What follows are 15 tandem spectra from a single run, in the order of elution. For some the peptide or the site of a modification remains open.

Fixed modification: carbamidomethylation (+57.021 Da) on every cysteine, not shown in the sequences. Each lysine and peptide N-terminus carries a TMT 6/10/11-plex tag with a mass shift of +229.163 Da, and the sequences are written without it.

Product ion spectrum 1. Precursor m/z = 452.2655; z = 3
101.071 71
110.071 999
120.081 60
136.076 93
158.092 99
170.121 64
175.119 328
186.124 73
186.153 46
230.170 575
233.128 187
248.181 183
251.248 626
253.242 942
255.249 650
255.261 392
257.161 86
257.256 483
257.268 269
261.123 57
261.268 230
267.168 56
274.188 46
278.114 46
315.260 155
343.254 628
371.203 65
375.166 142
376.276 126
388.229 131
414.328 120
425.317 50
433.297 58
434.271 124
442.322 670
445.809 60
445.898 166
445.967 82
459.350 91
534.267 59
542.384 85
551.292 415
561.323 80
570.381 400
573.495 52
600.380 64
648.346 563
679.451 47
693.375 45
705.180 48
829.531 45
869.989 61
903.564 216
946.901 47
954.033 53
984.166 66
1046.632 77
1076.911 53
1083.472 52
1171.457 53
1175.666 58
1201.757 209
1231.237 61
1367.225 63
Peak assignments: {"110.071": "immonium H", "442.322": "b2", "343.254": "b1", "230.170": "whole tag", "648.346": "y5", "551.292": "y4", "570.381": "b3", "175.119": "y1", "233.128": "internal PY-CO", "315.260": "a1", "375.166": "internal PYN", "388.229": "y3", "414.328": "a2", "158.092": "y1-NH3", "136.076": "immonium Y", "257.161": "y2-NH3", "542.384": "a3", "101.071": "immonium Q", "371.203": "y3-NH3", "534.267": "y4-NH3", "261.123": "internal PY", "274.188": "y2", "278.114": "internal YN"}
Peptide candidates:
1. LVQHPYNVR | confident, 99%
Formula: C59[13C]4H100N17[15N]O15
Observed mass: 1353.775 Da
Residues the ladder does not order: none

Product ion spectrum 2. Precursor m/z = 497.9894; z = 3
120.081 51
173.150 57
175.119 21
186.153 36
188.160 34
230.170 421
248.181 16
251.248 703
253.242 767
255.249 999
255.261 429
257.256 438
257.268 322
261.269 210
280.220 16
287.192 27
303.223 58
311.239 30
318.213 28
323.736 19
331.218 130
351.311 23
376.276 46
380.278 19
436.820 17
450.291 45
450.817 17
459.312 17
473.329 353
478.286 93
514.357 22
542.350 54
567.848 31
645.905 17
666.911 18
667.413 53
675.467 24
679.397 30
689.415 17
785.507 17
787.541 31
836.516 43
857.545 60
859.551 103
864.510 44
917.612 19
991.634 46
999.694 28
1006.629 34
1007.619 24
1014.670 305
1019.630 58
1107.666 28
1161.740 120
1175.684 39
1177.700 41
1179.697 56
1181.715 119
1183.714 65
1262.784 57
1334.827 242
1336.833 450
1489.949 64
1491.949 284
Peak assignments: {"230.170": "whole tag", "473.329": "y2", "1014.670": "y5", "1491.949": "p", "331.218": "b1", "1161.740": "y6", "478.286": "b2", "303.223": "a1", "1019.630": "b5", "120.081": "immonium F", "376.276": "y1", "991.634": "a5", "450.291": "a2", "917.612": "y4", "459.312": "y4++"}
Peptide candidates:
1. TFPSKPK | confident, 98%
Formula: C62[13C]12H121N12[15N]3O16
Observed mass: 1490.946 Da
Residues the ladder does not order: S4-K5

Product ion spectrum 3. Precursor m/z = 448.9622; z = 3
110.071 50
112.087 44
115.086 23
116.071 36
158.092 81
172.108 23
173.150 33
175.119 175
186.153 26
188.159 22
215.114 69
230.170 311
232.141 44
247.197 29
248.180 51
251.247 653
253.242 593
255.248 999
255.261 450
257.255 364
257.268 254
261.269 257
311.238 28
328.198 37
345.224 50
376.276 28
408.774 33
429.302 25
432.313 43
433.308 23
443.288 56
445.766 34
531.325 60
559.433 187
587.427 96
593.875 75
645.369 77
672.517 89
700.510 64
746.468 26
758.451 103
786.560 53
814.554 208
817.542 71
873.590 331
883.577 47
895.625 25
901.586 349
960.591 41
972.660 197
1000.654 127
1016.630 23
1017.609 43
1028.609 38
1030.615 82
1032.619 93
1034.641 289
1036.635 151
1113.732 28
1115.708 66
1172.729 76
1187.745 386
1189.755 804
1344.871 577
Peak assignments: {"1344.871": "p", "901.586": "b4", "873.590": "a4", "230.170": "whole tag", "814.554": "b3", "972.660": "a5", "559.433": "a1", "175.119": "y1", "1000.654": "b5", "758.451": "y7", "587.427": "b1", "672.517": "a2", "158.092": "y1-NH3", "645.369": "y6", "215.114": "y2-NH3", "700.510": "b2", "531.325": "y5", "443.288": "p-NH3+++", "786.560": "a3", "345.224": "y3", "883.577": "b4-H2O", "112.087": "immonium R-NH3", "232.141": "y2", "328.198": "y3-NH3", "1113.732": "b6"}
Peptide candidates:
1. KLNSVLGR | confident, 99%
Formula: C54[13C]8H111N15[15N]2O15
Observed mass: 1343.865 Da
Residues the ladder does not order: none

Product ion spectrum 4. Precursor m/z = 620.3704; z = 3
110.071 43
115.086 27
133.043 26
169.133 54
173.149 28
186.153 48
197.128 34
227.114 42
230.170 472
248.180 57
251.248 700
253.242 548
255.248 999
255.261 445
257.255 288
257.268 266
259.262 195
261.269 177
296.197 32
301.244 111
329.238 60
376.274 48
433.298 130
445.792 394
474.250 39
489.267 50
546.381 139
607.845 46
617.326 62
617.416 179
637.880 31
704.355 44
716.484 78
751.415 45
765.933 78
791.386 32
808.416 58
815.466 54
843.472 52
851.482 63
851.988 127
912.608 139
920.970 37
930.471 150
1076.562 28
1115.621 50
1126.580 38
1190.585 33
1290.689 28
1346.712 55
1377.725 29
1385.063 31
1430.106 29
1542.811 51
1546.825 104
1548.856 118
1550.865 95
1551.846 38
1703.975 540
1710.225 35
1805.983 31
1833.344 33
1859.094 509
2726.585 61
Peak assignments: {"1859.094": "p", "230.170": "whole tag", "617.416": "y4", "930.471": "b6-NH3", "546.381": "y3", "912.608": "y7", "433.298": "y2", "301.244": "a1", "716.484": "y5", "765.933": "y12++", "617.326": "b3", "329.238": "b1", "489.267": "b2", "376.274": "y1", "704.355": "b4", "474.250": "b6++", "1126.580": "b8-NH3", "791.386": "b5", "133.043": "immonium C(cam)"}
Peptide candidates:
1. VCQSSRPVVALGK | confident, 99%
Formula: C75[13C]8H145N21[15N]2O22S
Observed mass: 1858.089 Da
Residues the ladder does not order: P7-V8

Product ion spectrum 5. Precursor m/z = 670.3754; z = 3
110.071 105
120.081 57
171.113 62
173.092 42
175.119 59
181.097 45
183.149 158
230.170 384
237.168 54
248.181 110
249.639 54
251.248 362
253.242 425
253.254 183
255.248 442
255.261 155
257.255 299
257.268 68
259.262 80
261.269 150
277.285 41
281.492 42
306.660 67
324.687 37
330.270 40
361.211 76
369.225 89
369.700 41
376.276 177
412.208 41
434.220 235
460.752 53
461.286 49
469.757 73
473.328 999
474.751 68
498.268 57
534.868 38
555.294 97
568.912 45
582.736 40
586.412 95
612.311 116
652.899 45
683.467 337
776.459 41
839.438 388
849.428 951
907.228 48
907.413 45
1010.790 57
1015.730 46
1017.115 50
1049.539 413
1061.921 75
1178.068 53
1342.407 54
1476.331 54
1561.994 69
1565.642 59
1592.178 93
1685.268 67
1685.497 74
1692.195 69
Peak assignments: {"473.328": "y2", "849.428": "b7-H2O", "1049.539": "b9-H2O", "230.170": "whole tag", "683.467": "y4", "434.220": "b7++", "376.276": "y1", "612.311": "b4", "110.071": "immonium H", "555.294": "b3", "586.412": "y3", "361.211": "b1", "474.751": "b8-H2O++", "306.660": "b4++", "498.268": "b2", "249.639": "b2++", "237.168": "y2++", "173.092": "internal TA"}
Peptide candidates:
1. MHGGGPTVTAGMPLPK | confident, 99%
Formula: C83[13C]8H151N21[15N]2O23S2
Observed mass: 2008.104 Da
Residues the ladder does not order: G5-T7, V8-M12

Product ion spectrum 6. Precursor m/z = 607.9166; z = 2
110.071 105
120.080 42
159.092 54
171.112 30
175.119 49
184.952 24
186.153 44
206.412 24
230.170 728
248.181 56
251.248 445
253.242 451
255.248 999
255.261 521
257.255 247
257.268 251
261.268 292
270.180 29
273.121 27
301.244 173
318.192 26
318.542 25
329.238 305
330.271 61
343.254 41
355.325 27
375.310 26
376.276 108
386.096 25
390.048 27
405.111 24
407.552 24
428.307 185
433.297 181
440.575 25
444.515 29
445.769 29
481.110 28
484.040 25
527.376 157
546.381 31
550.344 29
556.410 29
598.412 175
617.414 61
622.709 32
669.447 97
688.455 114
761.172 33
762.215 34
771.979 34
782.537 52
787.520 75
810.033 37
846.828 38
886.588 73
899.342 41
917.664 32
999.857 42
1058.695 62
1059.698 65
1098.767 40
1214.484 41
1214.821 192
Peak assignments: {"230.170": "whole tag", "329.238": "b1", "1214.821": "p", "433.297": "y2", "301.244": "a1", "376.276": "y1", "669.447": "b4", "886.588": "y6", "782.537": "b5", "546.381": "y3"}
Peptide candidates:
1. VNLILGK | leaning, 80%
Observed mass: 1213.819 Da

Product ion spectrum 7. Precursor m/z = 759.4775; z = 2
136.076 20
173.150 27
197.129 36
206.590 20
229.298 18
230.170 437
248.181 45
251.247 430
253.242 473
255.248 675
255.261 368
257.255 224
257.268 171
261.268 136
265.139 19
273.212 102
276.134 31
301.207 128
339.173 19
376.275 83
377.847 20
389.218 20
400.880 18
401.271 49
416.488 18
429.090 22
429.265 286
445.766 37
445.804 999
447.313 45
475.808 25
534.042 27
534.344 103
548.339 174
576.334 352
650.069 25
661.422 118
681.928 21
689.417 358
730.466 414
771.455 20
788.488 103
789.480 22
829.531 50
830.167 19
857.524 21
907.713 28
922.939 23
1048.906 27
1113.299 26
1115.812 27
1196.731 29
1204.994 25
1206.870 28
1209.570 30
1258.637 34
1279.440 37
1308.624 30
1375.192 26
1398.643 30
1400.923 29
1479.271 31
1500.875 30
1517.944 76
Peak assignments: {"230.170": "whole tag", "730.466": "y5", "689.417": "b4", "576.334": "b3", "429.265": "b2", "548.339": "a3", "301.207": "b1", "661.422": "a4", "788.488": "b5", "534.344": "y3", "273.212": "a1", "376.275": "y1", "1517.944": "p", "829.531": "y6", "401.271": "a2", "447.313": "y2", "389.218": "internal QFL", "771.455": "b5-NH3"}
Peptide candidates:
1. AQFLVPVSAK | confident, 99%
Formula: C66[13C]8H122N14[15N]2O17
Observed mass: 1516.940 Da
Residues the ladder does not order: P6-V7

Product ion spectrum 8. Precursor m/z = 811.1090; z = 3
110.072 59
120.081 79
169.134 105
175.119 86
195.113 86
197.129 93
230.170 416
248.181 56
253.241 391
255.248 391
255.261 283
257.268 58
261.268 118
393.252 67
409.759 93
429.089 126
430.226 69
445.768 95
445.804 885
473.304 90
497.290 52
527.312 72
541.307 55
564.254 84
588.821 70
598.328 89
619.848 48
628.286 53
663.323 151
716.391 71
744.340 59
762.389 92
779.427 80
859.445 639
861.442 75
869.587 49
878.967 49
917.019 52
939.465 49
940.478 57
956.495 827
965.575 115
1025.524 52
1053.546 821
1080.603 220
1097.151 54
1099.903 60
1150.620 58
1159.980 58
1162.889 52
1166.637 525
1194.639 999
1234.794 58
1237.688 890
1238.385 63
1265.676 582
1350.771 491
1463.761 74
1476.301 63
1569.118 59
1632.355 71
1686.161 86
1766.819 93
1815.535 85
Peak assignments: {"1194.639": "b8", "1237.688": "y12", "956.495": "y9", "1053.546": "y10", "859.445": "y8", "1265.676": "b9", "1166.637": "y11", "230.170": "whole tag", "1080.603": "b7", "663.323": "y6", "169.134": "internal PV-CO", "197.129": "internal PV", "762.389": "y7", "473.304": "b2", "195.113": "internal PP", "175.119": "y1", "564.254": "y5", "120.081": "immonium F", "716.391": "b4-NH3", "588.821": "b8-H2O++", "430.226": "y8++", "393.252": "internal PPVV", "497.290": "b6++", "939.465": "y9-NH3"}
Peptide candidates:
1. SRPYLFSNALPPPVVGCATR | confident, 99%
Formula: C107[13C]4H176N29[15N]O29S
Observed mass: 2430.305 Da
Residues the ladder does not order: S1-R2, P3-F6, G16-T19

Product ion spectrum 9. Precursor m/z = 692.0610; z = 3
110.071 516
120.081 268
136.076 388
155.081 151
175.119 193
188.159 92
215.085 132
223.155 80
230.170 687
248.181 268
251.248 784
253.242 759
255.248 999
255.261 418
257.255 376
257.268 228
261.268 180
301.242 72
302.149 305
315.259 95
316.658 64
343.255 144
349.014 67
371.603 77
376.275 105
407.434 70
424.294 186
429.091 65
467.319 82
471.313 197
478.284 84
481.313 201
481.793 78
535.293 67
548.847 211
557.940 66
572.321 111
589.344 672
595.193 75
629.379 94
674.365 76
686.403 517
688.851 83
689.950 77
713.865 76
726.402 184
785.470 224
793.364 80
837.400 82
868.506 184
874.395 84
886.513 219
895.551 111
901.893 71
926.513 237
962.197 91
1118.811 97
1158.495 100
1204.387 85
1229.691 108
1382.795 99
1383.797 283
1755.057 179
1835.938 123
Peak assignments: {"230.170": "whole tag", "589.344": "y5", "686.403": "b5", "110.071": "immonium H", "136.076": "immonium Y", "302.149": "internal PGF", "120.081": "immonium F", "926.513": "y8", "785.470": "b6", "886.513": "b7", "471.313": "b2", "175.119": "y1", "726.402": "y6", "868.506": "b7-H2O", "343.255": "b1", "572.321": "y5-NH3", "315.259": "a1", "629.379": "b4", "535.293": "y15+++"}
Peptide candidates:
1. LQGTGVTVYSLHPGFIR | confident, 99%
Formula: C93[13C]4H153N24[15N]O25
Observed mass: 2073.161 Da
Residues the ladder does not order: G3-T4, V8-Y9, S10-L11, P13-I16

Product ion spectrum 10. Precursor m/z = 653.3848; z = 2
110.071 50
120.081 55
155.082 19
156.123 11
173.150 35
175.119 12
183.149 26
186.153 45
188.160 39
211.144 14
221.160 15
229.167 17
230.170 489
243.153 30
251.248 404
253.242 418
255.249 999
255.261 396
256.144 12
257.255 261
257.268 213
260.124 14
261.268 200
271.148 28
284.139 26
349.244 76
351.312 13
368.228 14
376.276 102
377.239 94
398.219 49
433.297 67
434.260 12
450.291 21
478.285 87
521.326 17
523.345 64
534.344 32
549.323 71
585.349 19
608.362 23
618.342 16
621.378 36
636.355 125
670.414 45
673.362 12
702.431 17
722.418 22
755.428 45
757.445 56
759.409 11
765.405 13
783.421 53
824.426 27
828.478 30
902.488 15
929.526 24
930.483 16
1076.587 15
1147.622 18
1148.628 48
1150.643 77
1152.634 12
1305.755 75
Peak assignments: {"230.170": "whole tag", "636.355": "b4", "376.276": "y1", "377.239": "b1", "478.285": "b2", "349.244": "a1", "1305.755": "p", "549.323": "b3", "523.345": "y2", "757.445": "y4", "120.081": "immonium F", "783.421": "b5", "670.414": "y3", "755.428": "a5", "828.478": "y5", "929.526": "y6", "608.362": "a4", "450.291": "a2", "521.326": "a3", "618.342": "b4-H2O", "930.483": "b6", "765.405": "b5-H2O"}
Peptide candidates:
1. FTASFFK | confident, 99%
Formula: C59[13C]8H98N10[15N]2O14
Observed mass: 1304.755 Da
Residues the ladder does not order: none

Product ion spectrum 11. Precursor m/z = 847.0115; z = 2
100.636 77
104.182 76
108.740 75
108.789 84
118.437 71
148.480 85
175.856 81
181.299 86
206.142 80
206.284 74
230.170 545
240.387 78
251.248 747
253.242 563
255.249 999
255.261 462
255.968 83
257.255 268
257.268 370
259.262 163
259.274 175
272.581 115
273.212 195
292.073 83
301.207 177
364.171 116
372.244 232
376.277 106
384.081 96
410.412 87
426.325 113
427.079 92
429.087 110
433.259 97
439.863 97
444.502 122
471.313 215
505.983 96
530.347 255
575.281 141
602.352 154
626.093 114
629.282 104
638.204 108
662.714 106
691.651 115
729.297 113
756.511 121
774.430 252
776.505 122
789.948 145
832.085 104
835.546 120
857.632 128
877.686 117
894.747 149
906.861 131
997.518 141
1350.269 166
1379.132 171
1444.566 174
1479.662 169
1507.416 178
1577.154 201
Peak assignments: {"230.170": "whole tag", "530.347": "y3", "774.430": "b6", "372.244": "b2", "471.313": "b3", "273.212": "a1", "301.207": "b1", "602.352": "b4", "376.277": "y1"}
Peptide candidates:
1. AAVMATLLYPGK | fairly confident, 90%
Formula: C73[13C]8H135N15[15N]2O19S
Observed mass: 1692.008 Da
Residues the ladder does not order: A5-T6, L7-Y9, P10-G11

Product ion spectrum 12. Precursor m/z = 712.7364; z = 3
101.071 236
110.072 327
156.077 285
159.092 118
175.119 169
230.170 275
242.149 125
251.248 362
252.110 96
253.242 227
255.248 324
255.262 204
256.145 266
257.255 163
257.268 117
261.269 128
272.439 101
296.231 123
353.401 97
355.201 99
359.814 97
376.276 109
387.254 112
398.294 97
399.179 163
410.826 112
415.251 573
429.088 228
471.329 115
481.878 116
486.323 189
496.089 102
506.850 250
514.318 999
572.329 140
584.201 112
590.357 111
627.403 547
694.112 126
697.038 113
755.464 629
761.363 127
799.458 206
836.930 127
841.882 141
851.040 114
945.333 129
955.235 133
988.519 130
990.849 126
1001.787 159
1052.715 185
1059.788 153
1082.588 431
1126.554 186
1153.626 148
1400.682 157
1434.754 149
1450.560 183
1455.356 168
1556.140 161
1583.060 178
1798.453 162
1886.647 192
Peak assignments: {"514.318": "b3", "755.464": "b5", "415.251": "b2", "627.403": "b4", "1082.588": "y8", "110.072": "immonium H", "230.170": "whole tag", "101.071": "immonium Q", "799.458": "y6", "486.323": "a3", "175.119": "y1", "399.179": "internal NHF", "1153.626": "y9", "572.329": "y4", "159.092": "immonium W", "387.254": "a2"}
Peptide candidates:
1. GQVLQVEAPWLNHFIR | confident, 99%
Formula: C97[13C]4H155N26[15N]O24
Observed mass: 2135.187 Da
Residues the ladder does not order: G1-Q2, V6-E7, P9-W10, L11-N12, H13-I15

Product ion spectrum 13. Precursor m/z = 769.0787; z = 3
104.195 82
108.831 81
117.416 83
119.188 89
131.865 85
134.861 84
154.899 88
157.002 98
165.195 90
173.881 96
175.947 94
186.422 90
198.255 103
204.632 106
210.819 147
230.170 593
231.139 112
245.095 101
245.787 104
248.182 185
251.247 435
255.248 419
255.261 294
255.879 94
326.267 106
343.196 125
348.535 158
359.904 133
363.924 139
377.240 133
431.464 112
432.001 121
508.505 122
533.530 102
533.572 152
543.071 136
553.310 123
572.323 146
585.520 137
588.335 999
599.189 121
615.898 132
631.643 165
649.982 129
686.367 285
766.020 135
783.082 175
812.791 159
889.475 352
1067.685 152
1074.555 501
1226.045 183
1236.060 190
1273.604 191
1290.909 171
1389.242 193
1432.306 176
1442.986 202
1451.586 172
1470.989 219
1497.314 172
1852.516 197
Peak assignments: {"588.335": "b3", "230.170": "whole tag", "1074.555": "y10", "889.475": "b6", "377.240": "b1"}
Peptide candidates:
1. FPNPFGLASAPPTTSTAMIR | tentative, 60%
Observed mass: 2304.214 Da

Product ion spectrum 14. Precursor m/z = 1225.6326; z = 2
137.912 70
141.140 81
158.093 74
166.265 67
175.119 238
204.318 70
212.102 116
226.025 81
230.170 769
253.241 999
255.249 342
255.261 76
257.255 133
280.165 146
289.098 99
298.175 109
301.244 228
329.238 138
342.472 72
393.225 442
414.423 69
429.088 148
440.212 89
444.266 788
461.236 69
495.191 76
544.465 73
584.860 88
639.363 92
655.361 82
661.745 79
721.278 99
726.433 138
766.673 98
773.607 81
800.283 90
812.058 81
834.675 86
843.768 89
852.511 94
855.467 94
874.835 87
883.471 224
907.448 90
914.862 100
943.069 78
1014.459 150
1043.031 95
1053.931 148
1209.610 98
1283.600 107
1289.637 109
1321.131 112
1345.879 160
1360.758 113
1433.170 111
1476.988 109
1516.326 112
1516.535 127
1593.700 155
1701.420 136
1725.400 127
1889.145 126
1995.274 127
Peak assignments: {"444.266": "b2", "230.170": "whole tag", "393.225": "y3", "175.119": "y1", "301.244": "a1", "883.471": "b6", "280.165": "internal PSI-H2O", "329.238": "b1", "298.175": "internal PSI", "289.098": "internal CGA", "440.212": "internal PNVE", "655.361": "b4", "158.093": "y1-NH3", "461.236": "internal PSIY"}
Peptide candidates:
1. VDPNVEVVCGAPSIYLDFAR | fairly confident, 90%
Formula: C107[13C]4H173N26[15N]O33S
Observed mass: 2449.251 Da
Residues the ladder does not order: P3-N4, V5-E6, V7-D17, F18-A19

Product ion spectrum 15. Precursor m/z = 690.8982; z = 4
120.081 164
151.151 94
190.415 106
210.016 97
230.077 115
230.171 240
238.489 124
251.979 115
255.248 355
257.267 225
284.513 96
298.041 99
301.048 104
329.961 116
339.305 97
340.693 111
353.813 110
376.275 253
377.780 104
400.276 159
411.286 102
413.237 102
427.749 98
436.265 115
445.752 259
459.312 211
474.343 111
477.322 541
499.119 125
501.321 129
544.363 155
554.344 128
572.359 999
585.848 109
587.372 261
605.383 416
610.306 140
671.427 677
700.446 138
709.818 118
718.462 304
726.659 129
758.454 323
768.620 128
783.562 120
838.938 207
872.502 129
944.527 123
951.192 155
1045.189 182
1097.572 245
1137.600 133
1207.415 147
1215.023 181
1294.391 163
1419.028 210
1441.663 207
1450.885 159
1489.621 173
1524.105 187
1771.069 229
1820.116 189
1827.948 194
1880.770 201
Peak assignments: {"572.359": "b4", "671.427": "b5", "477.322": "y2", "605.383": "y3", "758.454": "b6", "718.462": "y4", "587.372": "y3-H2O", "376.275": "y1", "1097.572": "b10-NH3", "230.171": "whole tag", "459.312": "y2-H2O", "120.081": "immonium F", "400.276": "b2", "544.363": "a4", "872.502": "b7", "501.321": "b3", "554.344": "b4-H2O", "230.077": "internal DN"}
Peptide candidates:
1. GLTAVSNNAGVDNFGLGLLLQTK | fairly confident, 90%
Formula: C117[13C]8H208N30[15N]2O37
Observed mass: 2759.564 Da
Residues the ladder does not order: G1-L2, N8-L19

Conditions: The specimen is from Cyprinodon variegatus. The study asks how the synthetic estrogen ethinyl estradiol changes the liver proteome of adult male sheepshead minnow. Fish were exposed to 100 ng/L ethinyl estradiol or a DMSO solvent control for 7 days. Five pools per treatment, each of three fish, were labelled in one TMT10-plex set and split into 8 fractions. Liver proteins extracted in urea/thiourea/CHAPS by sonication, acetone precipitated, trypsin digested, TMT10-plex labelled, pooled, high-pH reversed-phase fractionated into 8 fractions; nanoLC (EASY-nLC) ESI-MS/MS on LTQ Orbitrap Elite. Recorded for this sample: run type: fraction series; material: liver; sex: male; TMT mix: 5 ethinyl estradiol 100 ng/L pools and 5 solvent control (DMSO) pools; time: 7 days exposure. The digesting enzyme was trypsin. The mass spectrometer was LTQ Orbitrap Elite.